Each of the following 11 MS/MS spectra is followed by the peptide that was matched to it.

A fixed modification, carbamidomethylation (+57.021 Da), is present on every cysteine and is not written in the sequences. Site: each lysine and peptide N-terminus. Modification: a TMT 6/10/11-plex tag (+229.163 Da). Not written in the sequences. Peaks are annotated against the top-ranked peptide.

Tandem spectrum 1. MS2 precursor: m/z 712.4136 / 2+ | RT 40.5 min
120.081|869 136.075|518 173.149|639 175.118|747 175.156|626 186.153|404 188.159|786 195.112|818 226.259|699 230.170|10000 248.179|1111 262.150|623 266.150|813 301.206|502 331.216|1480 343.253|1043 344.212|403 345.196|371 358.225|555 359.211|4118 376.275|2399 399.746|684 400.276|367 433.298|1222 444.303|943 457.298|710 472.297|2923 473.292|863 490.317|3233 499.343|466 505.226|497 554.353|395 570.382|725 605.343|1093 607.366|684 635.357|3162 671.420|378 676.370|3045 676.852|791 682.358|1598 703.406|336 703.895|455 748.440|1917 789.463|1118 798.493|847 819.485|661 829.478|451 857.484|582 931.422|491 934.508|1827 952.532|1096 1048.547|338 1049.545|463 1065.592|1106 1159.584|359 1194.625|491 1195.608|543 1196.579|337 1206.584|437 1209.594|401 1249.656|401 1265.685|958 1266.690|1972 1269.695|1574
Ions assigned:
376.28  y1+ +K
490.32  y2+ +N
605.34  y3+ +D
789.46  y5+ +LA
952.53  y6+ +Y
359.21  b1+ +E
472.30  b2+ +L
635.36  b3+ +Y
748.44  b4+ +L
819.49  b5+ +A
934.51  b6+ +D
1048.55  b7+ +N
473.29  y2-NH3+
331.22  a1+
444.30  a2+
607.37  a3+
703.41  precursor-H2O++
703.90  precursor-NH3++
136.08  imm. Y
230.17  tag ion
Call: ELYLADNK (near certain)
Molecular formula: C59[13C]8H108N12[15N]2O19
Mass error: +0.2 ppm
Explained intensity: 54%
Taxon: Homo sapiens

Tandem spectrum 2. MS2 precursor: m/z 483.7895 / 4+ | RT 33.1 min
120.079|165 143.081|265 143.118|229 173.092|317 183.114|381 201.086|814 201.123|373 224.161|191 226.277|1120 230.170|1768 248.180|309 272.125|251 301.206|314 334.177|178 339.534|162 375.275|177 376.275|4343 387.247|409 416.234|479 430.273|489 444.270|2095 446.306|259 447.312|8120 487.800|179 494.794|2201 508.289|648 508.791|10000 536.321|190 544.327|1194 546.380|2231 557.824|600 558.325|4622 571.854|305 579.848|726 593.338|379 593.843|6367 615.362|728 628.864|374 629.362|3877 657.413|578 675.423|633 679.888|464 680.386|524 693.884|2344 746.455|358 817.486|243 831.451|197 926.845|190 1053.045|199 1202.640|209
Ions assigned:
376.28  y1+ +K
447.31  y2+ +A
224.16  y2++
546.38  y3+ +V
675.42  y4+ +E
746.46  y5+ +A
301.21  b1+ +A
416.23  b2+ +D
387.25  b3++ +K
444.27  b4++ +N
508.79  b5++ +E
558.33  b6++ +V
593.84  b7++ +A
629.36  b8++ +A
693.88  b9++ +E
657.41  y4-H2O+
143.08  int. AA
173.09  int. AE-CO
201.09  int. AE
272.13  int. AAE
230.17  tag ion
Call: ADKNEVAAEVAK (near certain)
Molecular formula: C76[13C]12H149N18[15N]3O26
Mass error: -0.4 ppm
Explained intensity: 79%
Taxon: Homo sapiens

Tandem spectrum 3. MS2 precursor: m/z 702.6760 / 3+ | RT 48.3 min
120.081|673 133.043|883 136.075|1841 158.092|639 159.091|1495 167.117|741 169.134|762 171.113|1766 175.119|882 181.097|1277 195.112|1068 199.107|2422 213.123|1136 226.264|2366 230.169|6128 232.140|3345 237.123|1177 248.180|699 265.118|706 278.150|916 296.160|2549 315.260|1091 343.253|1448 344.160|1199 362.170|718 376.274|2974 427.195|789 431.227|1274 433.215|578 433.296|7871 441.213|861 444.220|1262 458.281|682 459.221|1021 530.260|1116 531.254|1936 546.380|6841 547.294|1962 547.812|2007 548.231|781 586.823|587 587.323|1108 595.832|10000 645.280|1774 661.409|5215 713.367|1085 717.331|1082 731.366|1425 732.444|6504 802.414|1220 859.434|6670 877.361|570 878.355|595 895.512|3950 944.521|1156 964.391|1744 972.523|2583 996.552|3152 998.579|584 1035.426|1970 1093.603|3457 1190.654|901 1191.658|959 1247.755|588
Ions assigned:
175.12  y1+ +R
232.14  y2+ +G
444.22  y4+ +PD
531.25  y5+ +S
717.33  y6+ +W
877.36  y7+ +C
964.39  y8+ +S
1035.43  y9+ +A
343.25  b1+ +I
458.28  b2+ +D
587.32  b3+ +E
802.41  b6+ +GSA
859.43  b7+ +G
972.52  b8+ +L
158.09  y1-NH3+
427.20  y4-NH3+
713.37  b5-H2O+
315.26  a1+
944.52  a8+
133.04  imm. C(cam)
159.09  imm. W
230.17  tag ion
Call: IDEGSAGLVASCWSPDGR (near certain)
Molecular formula: C86[13C]4H141N24[15N]O31S
Mass error: +0.5 ppm
Explained intensity: 31%
Taxon: Homo sapiens

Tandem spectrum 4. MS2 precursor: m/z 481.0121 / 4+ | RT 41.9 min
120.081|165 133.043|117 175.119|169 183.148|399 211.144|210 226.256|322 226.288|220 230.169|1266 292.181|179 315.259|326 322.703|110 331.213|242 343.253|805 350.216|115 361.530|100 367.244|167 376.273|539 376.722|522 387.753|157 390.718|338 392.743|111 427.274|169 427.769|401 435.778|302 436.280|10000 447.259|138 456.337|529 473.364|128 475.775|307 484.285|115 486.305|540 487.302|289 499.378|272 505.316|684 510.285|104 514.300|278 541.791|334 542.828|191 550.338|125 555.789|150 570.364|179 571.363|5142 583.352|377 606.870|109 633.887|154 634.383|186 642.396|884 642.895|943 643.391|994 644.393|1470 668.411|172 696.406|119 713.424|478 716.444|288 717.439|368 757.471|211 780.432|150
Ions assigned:
175.12  y1+ +R
486.31  y4+ +PLT
583.35  y5+ +P
292.18  y5++
343.25  b1+ +L
780.43  b4+ +HYH
390.72  b4++
447.26  b5++ +L
475.78  b6++ +G
555.79  b7++ +C
315.26  a1+
133.04  imm. C(cam)
230.17  tag ion
Call: LHYHLGCLDPPLTR (very likely)
Molecular formula: C84[13C]4H138N23[15N]O22S
Mass error: -2.6 ppm
Explained intensity: 14%
Taxon: Homo sapiens

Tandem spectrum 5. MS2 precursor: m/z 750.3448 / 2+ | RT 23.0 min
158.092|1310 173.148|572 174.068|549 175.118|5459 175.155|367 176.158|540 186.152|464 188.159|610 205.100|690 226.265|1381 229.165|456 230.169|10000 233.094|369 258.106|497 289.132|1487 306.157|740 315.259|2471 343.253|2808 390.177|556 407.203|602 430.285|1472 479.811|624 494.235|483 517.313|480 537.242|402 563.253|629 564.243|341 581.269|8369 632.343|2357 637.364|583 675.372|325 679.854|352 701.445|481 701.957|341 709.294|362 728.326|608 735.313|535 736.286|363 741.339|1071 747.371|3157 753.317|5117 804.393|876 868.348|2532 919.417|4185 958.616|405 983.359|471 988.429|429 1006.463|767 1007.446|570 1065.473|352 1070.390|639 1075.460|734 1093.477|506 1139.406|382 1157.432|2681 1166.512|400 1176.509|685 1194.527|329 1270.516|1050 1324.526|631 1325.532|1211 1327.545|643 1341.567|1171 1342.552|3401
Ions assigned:
175.12  y1+ +R
306.16  y2+ +M
407.20  y3+ +T
494.24  y4+ +S
581.27  y5+ +S
753.32  y7+ +GD
868.35  y8+ +D
983.36  y9+ +D
1070.39  y10+ +S
1157.43  y11+ +S
343.25  b1+ +L
430.29  b2+ +S
517.31  b3+ +S
632.34  b4+ +D
747.37  b5+ +D
804.39  b6+ +G
919.42  b7+ +D
1006.46  b8+ +S
1093.48  b9+ +S
1194.53  b10+ +T
158.09  y1-NH3+
289.13  y2-NH3+
390.18  y3-NH3+
563.25  y5-H2O+
564.24  y5-NH3+
735.31  y7-H2O+
736.29  y7-NH3+
1139.41  y11-H2O+
988.43  b8-H2O+
1075.46  b9-H2O+
1176.51  b10-H2O+
315.26  a1+
741.34  precursor-H2O++
205.10  int. TM-CO
233.09  int. TM
230.17  tag ion
Call: LSSDDGDSSTMR (near certain)
Molecular formula: C55[13C]4H99N16[15N]O26S
Mass error: -1.5 ppm
Explained intensity: 77%
Taxon: Homo sapiens

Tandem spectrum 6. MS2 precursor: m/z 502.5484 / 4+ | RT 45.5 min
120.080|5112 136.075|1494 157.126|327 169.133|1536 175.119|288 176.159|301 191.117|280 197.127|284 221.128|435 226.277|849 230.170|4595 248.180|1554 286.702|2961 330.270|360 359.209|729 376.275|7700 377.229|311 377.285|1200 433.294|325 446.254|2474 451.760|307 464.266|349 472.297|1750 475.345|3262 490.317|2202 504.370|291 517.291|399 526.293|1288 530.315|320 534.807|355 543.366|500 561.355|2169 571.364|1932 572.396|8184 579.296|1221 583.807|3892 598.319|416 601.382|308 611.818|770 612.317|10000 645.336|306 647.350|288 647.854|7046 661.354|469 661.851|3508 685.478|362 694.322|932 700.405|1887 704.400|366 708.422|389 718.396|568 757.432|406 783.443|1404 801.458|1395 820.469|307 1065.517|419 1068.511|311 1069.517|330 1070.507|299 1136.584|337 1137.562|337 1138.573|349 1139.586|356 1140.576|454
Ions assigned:
376.28  y1+ +K
475.35  y2+ +V
572.40  y3+ +P
286.70  y3++
685.48  y4+ +L
464.27  b2+ +FS
579.30  b3+ +D
694.32  b4+ +D
526.29  b5++ +K
583.81  b6++ +D
612.32  b7++ +G
661.85  b8++ +V
718.40  b9++ +L
446.25  b2-H2O+
517.29  b5-H2O++
169.13  int. PV-CO
197.13  int. PV
530.32  int. KDG
645.34  int. DKDG
120.08  imm. F
230.17  tag ion
Call: FSDDKDGVLPVK (near certain)
Molecular formula: C83[13C]12H154N17[15N]3O26
Mass error: -0.6 ppm
Explained intensity: 62%
Taxon: Homo sapiens

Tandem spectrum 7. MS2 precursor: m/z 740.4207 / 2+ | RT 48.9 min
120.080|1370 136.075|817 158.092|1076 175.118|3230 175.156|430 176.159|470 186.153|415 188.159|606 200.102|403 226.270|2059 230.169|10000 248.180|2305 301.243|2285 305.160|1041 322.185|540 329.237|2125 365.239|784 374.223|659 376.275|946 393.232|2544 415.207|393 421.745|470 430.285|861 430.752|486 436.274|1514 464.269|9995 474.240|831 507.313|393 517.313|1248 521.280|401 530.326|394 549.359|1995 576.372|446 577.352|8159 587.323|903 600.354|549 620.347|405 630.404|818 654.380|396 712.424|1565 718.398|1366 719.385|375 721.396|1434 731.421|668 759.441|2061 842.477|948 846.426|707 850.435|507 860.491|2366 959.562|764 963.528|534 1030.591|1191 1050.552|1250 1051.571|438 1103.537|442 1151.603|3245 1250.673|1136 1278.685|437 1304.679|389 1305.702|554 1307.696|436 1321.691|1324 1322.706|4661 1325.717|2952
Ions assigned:
175.12  y1+ +R
322.19  y2+ +F
521.28  y4+ +AQ
620.35  y5+ +V
721.40  y6+ +T
850.44  y7+ +E
963.53  y8+ +L
1050.55  y9+ +S
1151.60  y10+ +T
329.24  b1+ +V
430.29  b2+ +T
517.31  b3+ +S
630.40  b4+ +L
759.44  b5+ +E
860.49  b6+ +T
959.56  b7+ +V
1030.59  b8+ +A
1305.70  b10+ +QF
158.09  y1-NH3+
305.16  y2-NH3+
842.48  b6-H2O+
301.24  a1+
731.42  precursor-H2O++
120.08  imm. F
230.17  tag ion
Call: VTSLETVAQFR (near certain)
Molecular formula: C63[13C]4H111N16[15N]O20
Mass error: -1.8 ppm
Explained intensity: 42%
Taxon: Homo sapiens

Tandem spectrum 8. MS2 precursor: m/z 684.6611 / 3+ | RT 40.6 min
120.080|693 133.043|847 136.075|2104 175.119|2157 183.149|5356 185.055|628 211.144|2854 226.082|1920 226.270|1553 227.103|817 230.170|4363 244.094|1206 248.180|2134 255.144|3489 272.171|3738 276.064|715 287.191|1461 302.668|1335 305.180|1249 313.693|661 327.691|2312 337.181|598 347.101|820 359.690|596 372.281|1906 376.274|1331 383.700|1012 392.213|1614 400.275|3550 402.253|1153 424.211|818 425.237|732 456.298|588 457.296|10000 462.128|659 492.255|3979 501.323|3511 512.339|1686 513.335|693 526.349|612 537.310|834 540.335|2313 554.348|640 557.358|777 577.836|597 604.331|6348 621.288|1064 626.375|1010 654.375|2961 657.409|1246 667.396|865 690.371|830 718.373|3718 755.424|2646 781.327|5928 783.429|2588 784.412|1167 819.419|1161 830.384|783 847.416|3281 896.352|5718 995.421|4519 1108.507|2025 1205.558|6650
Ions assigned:
175.12  y1+ +R
272.17  y2+ +P
492.26  y4+ +GY
781.33  y6+ +CE
896.35  y7+ +D
995.42  y8+ +V
1108.51  y9+ +L
1205.56  y10+ +P
287.19  b1+ +G
400.28  b2+ +I
457.30  b3+ +G
604.33  b4+ +M(+15.99)
718.37  b5+ +N
847.42  b6+ +E
255.14  y2-NH3+
540.34  b4-CH4SO+
654.38  b5-CH4SO+
830.38  b6-NH3+
372.28  a2+
819.42  a6+
183.15  int. PL-CO
211.14  int. PL
226.08  int. NE-H2O
227.10  int. EP
244.09  int. NE
276.06  int. DC
347.10  int. CEG
425.24  int. PLVD
462.13  int. DCEG
133.04  imm. C(cam)
136.08  imm. Y
230.17  tag ion
Call: GIGM(+15.99)NEPLVDCEGYPR (near certain)
Molecular formula: C84[13C]4H139N22[15N]O29S2
Mass error: -2.0 ppm
Explained intensity: 72%
Taxon: Homo sapiens

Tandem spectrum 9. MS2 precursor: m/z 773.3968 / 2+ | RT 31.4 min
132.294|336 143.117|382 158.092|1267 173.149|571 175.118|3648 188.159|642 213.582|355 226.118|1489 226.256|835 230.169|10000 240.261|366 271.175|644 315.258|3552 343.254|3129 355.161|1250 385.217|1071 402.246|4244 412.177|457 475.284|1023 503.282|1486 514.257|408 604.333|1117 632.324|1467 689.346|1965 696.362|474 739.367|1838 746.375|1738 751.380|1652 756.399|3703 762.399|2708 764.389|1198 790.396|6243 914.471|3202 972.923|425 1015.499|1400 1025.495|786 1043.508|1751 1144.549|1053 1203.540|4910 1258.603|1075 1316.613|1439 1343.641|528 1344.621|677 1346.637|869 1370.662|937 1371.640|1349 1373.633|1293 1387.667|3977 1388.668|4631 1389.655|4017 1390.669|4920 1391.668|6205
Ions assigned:
175.12  y1+ +R
402.25  y4+ +GGL
756.40  y7+ +PQE
914.47  y9+ +GT
1043.51  y10+ +E
1203.54  y11+ +C
343.25  b1+ +L
503.28  b2+ +C
632.32  b3+ +E
689.35  b4+ +G
790.40  b5+ +T
1015.50  b7+ +PQ
1144.55  b8+ +E
1258.60  b10+ +GG
158.09  y1-NH3+
271.18  y2-NH3+
385.22  y4-NH3+
514.26  y5-NH3+
739.37  y7-NH3+
1025.50  y10-H2O+
315.26  a1+
475.28  a2+
604.33  a3+
762.40  a5+
764.39  precursor-H2O++
226.12  int. PQ
355.16  int. PQE
230.17  tag ion
Call: LCEGTPQEGGLR (near certain)
Molecular formula: C61[13C]4H109N18[15N]O22S
Mass error: -1.9 ppm
Explained intensity: 63%
Taxon: Homo sapiens

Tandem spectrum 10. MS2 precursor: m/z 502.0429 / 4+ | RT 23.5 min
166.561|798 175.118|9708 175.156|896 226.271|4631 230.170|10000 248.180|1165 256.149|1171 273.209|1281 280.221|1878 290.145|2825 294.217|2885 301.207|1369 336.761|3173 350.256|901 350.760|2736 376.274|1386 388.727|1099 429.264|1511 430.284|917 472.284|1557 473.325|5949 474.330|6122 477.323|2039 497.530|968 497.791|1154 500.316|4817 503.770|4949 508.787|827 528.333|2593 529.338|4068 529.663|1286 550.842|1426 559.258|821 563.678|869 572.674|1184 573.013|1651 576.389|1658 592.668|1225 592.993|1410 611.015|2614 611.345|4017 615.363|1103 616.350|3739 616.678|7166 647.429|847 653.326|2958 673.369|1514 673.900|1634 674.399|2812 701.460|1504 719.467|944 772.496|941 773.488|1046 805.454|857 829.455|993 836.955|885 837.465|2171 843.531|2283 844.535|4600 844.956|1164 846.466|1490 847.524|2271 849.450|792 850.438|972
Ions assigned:
175.12  y1+ +R
290.15  y2+ +D
388.73  y4++ +KE
503.77  y6++ +TE
653.33  y9++ +PSD
294.22  b1++ +K
350.76  b2++ +L
500.32  b5++ +PSD
550.84  b6++ +T
615.36  b7++ +E
529.66  b8+++ +K
572.67  b9+++ +E
611.02  b10+++ +D
497.79  precursor-NH3++++
616.35  int. EKE
230.17  tag ion
573.01  b9+++ M+1
611.35  b10+++ M+1
Call: KLPSDTEKEDR (near certain)
Molecular formula: C78[13C]12H152N19[15N]3O28
Mass error: -1.7 ppm
Explained intensity: 41%
Taxon: Homo sapiens

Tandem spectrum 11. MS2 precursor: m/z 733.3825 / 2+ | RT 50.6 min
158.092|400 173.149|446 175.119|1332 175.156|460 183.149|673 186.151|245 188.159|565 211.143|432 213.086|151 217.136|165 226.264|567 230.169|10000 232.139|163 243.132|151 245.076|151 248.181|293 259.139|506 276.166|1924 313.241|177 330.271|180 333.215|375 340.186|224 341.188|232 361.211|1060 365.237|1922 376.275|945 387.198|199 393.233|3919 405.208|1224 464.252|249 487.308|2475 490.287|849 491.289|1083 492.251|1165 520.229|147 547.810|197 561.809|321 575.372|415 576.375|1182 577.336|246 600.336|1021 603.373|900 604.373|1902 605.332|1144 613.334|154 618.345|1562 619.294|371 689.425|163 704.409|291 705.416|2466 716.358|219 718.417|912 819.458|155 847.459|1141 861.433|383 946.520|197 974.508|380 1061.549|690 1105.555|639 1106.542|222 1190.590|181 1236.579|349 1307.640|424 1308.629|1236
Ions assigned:
175.12  y1+ +R
276.17  y2+ +T
405.21  y3+ +E
520.23  y4+ +D
619.29  y5+ +V
861.43  y7+ +LE
974.51  y8+ +I
1105.56  y9+ +M
361.21  b1+ +M
492.25  b2+ +M
605.33  b3+ +I
718.42  b4+ +L
847.46  b5+ +E
946.52  b6+ +V
1061.55  b7+ +D
1190.59  b8+ +E
158.09  y1-NH3+
259.14  y2-NH3+
387.20  y3-H2O+
333.22  a1+
464.25  a2+
577.34  a3+
230.17  tag ion
Call: MMILEVDETR (near certain)
Molecular formula: C59[13C]4H109N14[15N]O20S2
Mass error: -1.0 ppm
Explained intensity: 46%
Taxon: Homo sapiens

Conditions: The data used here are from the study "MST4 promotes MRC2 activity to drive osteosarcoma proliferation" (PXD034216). Sample organism: Homo sapiens. The sample: strain: SaOS-2; material: osteosarcoma cells; tmt mix: MST4 overexpression and empty vector control, three replicates each. The protein sample was treated with trypsin for digestion. Instrument: Orbitrap Fusion; fragmentation: HCD.